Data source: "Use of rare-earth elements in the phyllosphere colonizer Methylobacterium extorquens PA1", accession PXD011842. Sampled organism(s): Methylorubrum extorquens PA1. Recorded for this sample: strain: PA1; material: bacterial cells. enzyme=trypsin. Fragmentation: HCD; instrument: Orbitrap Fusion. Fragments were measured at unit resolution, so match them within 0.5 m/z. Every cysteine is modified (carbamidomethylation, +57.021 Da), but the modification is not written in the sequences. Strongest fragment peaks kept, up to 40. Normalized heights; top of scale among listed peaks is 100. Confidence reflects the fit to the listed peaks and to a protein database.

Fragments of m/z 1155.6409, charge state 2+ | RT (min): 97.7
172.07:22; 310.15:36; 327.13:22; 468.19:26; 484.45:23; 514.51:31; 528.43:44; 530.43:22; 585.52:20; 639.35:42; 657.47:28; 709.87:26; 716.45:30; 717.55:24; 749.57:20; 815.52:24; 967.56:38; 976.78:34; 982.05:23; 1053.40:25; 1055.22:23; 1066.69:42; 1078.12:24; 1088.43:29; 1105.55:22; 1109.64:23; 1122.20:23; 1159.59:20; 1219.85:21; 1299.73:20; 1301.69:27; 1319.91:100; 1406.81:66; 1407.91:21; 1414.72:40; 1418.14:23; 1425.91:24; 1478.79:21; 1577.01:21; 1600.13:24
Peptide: VLSVFSTVASPIAAGASIYTVTR
Estimated probability: 0.90
Other contenders: none in contention
Calculated mass: 2309.2631 Da
Bonds covered: 6 of 22
Peaks accounted for: b5-H2O 528.43, y5 639.35, b7-H2O 716.45, b8-H2O 815.52, y9 967.56, y11 1109.64, y13-H2O 1301.69, y13 1319.91, y14 1406.81, y14 isotope 1407.91, y16 1577.01